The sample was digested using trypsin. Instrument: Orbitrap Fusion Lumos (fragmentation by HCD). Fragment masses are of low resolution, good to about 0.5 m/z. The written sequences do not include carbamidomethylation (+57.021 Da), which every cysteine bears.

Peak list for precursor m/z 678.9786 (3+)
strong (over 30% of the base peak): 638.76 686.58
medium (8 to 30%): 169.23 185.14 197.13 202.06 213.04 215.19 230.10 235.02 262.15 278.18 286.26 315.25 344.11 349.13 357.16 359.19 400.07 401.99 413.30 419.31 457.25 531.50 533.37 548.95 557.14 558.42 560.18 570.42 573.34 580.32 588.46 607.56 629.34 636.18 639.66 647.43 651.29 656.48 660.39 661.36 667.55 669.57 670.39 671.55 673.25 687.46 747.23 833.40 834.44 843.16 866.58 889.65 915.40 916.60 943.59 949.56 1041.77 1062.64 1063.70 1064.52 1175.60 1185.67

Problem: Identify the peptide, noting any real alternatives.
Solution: NDDFGDPVINDYHAIAMK
Certainty: very high, 99%

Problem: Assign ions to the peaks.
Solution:
- 278.18: y2 +MK
- 349.13: y3 +A
- 533.37: y5 +AI
- 670.39: y6 +H
- 833.40: y7 +Y
- 1062.64: y9 +ND
- 1175.60: y10 +I
- 588.46: y10++
- 686.58: y12++ +PV
- 230.10: b2 +ND
- 213.04: b2-NH3
- 202.06: a2
- 673.25: parent-H2O+++
- 1063.70: y9 M+1

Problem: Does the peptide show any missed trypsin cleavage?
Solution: No, none.